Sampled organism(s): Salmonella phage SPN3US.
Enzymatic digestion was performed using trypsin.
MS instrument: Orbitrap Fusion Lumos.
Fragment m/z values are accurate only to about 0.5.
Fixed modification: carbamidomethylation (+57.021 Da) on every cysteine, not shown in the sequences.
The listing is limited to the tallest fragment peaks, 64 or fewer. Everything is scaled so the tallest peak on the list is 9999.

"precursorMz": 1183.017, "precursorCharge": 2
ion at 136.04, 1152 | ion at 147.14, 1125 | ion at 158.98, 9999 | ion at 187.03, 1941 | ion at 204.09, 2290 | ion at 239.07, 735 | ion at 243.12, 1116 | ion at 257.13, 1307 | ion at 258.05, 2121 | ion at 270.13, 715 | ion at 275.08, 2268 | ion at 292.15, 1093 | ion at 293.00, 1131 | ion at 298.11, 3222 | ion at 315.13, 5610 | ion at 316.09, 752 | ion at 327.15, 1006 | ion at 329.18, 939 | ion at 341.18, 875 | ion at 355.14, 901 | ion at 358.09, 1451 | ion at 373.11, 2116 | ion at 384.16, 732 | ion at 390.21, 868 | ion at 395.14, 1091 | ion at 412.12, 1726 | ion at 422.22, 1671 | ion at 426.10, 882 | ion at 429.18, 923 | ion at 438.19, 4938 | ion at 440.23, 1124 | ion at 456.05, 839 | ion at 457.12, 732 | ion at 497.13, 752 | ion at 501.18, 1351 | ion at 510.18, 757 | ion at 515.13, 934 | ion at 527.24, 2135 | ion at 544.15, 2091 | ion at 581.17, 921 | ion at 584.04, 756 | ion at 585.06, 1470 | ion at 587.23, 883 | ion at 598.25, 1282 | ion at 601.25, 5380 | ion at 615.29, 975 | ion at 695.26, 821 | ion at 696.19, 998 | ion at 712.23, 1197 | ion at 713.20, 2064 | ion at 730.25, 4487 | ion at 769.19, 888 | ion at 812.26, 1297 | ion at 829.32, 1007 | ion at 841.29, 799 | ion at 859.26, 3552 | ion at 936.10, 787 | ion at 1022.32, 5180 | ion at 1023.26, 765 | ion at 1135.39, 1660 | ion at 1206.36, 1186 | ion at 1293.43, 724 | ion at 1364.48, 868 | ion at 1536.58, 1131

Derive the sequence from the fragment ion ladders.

The uncharged mass of the precursor at m/z 1183.017 (2+) is 2364.019 Da.

Starting from water plus a proton (19.018), the y series reads from the C-terminus:
y1 147.14: +128.12 = K/Q
y2 275.08: +127.94 = K/Q
y3 438.19: +163.11 = Y
y4 601.25: +163.06 = Y
y6 859.26: +258.01 = perhaps E + E
y7 1022.32: +163.06 = Y
y8 1135.39: +113.07 = L/I
y10 1293.43: +158.04 = maybe A + S, or G + T; order not shown
y11 1364.48: +71.05 = A
y13 1536.58: +172.10 = maybe A + T, or D + G; order not shown
From the end of the y ladder to the whole peptide (MH+): 828.45 = an unread stretch

b-ion ladder, read starting at the N-terminus, from a single proton (1.007):
b ion 187.03: +186.02 = maybe W, or A + D, or E + G, or S + V; order not shown
b ion 373.11: +186.08 = W
b ion 501.18: +128.07 = K/Q
b ion 615.29: +114.11 = N
b ion 829.32: +214.03 = maybe D + V, or L/I + T; order not shown

Together the steps give {186.02}W(K/Q)N{214.03}{172.10}A{158.04}LY{258.01}YY(K/Q)(K/Q), with each open stretch written as its mass. I and L are not distinguished.

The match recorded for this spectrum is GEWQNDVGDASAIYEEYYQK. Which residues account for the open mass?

186.02 Da is GE, whose residues add up to 186.064.
214.03 Da is DV, whose residues add up to 214.095.
172.10 Da is GD, whose residues add up to 172.048.
158.04 Da is SA, whose residues add up to 158.069.
258.01 Da is EE, whose residues add up to 258.085.
Peptide mass: 2364.018 Da (calculated).

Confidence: firm
Assigned peaks: 136.04 is imm. Y; 147.14 is y1; 187.03 is b2; 257.13 is y2-18; 258.05 is y2-17; 275.08 is y2; 355.14 is b3-18; 373.11 is b3; 438.19 is y3; 501.18 is b4; 587.23 is a5; 598.25 is b5-17; 601.25 is y4; 615.29 is b5; 712.23 is b6-18; 713.20 is b6-17; 730.25 is y5 or b6; 812.26 is b7-17; 829.32 is b7; 841.29 is y6-18; 859.26 is y6; 1022.32 is y7; 1023.26 is y7 13C; 1135.39 is y8; 1293.43 is y10; 1364.48 is y11; 1536.58 is y13